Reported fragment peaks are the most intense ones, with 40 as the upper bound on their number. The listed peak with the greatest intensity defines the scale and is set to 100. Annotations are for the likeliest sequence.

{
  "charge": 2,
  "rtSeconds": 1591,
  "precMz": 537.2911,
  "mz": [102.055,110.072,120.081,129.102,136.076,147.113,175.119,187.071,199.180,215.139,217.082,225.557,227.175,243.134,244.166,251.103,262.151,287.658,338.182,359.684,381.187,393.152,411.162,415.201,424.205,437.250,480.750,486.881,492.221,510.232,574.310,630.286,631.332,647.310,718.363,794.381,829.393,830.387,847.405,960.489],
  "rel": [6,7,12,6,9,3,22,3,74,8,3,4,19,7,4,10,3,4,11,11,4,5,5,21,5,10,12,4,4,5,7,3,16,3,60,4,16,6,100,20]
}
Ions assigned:
y7+	847.41
a2+	199.18
y6+	718.36
y1+	175.12
y7-H2O++	415.20
y8+	960.49
b2+	227.18
y7-H2O+	829.39
y5+	631.33
y8++	480.75
y2+	338.18
y6++	359.68
y3+	437.25
Y immonium	136.08
internal LE-CO	215.14
internal LE	243.13
y4+	574.31
H immonium	110.07
E immonium	102.06
y7++	424.21
internal ESGH	411.16
y4++	287.66
internal SGHV	381.19
internal ES	217.08
Assignment: LLESGHVYR (prob. 99%)
Modifications: none
Elemental formula: C48H76N14O14
Theoretical neutral mass: 1072.5665 Da
Precursor error: +1.0 ppm
Intensity explained: 86%
Backbone bonds with an ion: 8 of 8
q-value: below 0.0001
Order not shown by the fragments: none

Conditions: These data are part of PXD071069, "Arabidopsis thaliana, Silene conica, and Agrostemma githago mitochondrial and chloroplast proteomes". Experimental condition: organism: Arabidopsis thaliana; strain: Col-0; material: purified chloroplasts from rosette leaves; time: about 9 weeks after sowing; medium: potting mix, short day (10 h light); extract: PreOmics iST lysis, S-trap tryptic digest. Proteins were cut into peptides with trypsin. MS/MS on Q Exactive HF, fragmentation by HCD.